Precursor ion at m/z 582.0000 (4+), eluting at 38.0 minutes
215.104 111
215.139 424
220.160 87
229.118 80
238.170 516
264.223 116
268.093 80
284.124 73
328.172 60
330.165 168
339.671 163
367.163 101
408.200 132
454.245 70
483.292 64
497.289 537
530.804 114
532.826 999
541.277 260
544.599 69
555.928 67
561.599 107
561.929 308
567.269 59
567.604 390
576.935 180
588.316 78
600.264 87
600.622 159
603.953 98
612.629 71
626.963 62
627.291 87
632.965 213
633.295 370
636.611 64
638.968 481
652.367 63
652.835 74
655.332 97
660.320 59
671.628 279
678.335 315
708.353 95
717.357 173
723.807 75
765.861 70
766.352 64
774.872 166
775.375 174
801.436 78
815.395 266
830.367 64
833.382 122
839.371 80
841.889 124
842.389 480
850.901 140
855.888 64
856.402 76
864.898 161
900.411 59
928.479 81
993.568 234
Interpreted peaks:
238.170,y2 +SK(+4.03)
454.245,y4 +SE
541.277,y5 +S
678.335,y6 +H
339.671,y6^2
815.395,y7 +H
408.200,y7^2
928.479,y8 +I
530.804,y9^2 +K(+4.03)
588.316,y10^2 +D
652.835,y11^2 +E
717.357,y12^2 +E
774.872,y13^2 +D
215.139,b2 +TL
330.165,b3 +D
220.160,y2-H2O
660.320,y6-H2O
708.353,y12-H2O^2
765.861,y13-H2O^2
766.352,y13-NH3^2
775.375,y13^2 isotope
First choice: TLDVS(+79.97)T(+79.97)DEEDK(+4.03)IHHSSESK(+4.03)
Confidence in the match: 98%
Competing matches: none found
Mods: phosphorylation on S5, phosphorylation on T6, a SILAC label on K11 and a SILAC label on K19; Elemental formula: C88H135[2H]8N25O44P2; Monoisotopic mass: 2323.9698 Da; Error: +0.5 ppm; Matched intensity: 33%; Bond coverage: 13 of 18; Protein: Intron Large complex component GCFC2 (GCFC2, P16383); Taxon: Homo sapiens; Measured neutral mass: 2323.971 Da; Order taken from the database: T1-L2, V4-T6, S16-E17, S18-K19

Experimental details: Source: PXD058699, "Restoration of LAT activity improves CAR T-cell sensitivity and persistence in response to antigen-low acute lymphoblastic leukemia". The sample originates from Homo sapiens. Recorded for this sample: strain: Jurkat (CD22BBz CAR clone) co-incubated with NALM6; material: cells; time: 15 min co-incubation; extract: phosphopeptides (TiO2 and Fe-NTA enrichment); fraction: high pH fraction 5. Digested with trypsin. The instrument in this experiment was Q Exactive HF-X; ions were fragmented by HCD.